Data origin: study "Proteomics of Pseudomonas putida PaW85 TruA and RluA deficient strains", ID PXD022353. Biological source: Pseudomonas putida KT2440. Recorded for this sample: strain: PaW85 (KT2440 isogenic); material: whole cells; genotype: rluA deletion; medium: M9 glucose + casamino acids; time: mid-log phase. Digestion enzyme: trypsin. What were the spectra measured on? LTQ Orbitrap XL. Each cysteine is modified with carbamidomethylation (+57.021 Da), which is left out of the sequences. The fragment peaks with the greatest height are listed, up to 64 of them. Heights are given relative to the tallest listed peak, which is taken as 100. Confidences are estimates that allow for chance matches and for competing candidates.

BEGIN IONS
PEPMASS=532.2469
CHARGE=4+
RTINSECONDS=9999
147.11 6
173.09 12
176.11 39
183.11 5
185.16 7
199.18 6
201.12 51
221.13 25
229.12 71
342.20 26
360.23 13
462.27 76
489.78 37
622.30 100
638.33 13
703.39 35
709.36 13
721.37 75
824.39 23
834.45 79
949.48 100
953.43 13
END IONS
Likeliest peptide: IIDHMFMDGLEDAYDKGR (85%)
Mods: none | Calculated mass: 2124.9609 Da | Mass error: -1.1 ppm | Bonds covered: 6 of 17 | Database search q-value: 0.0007 | From protein: Acetyl-CoA acetyltransferase (PP_2215, Q88KS4) | Position in protein: 143-160 | Organism: Pseudomonas putida
Annotation: 342.20 is b3 | 824.39 is y7 | 953.43 is y8 | 360.23 is y3 | 638.33 is y5 | 709.36 is y6 | 199.18 is a2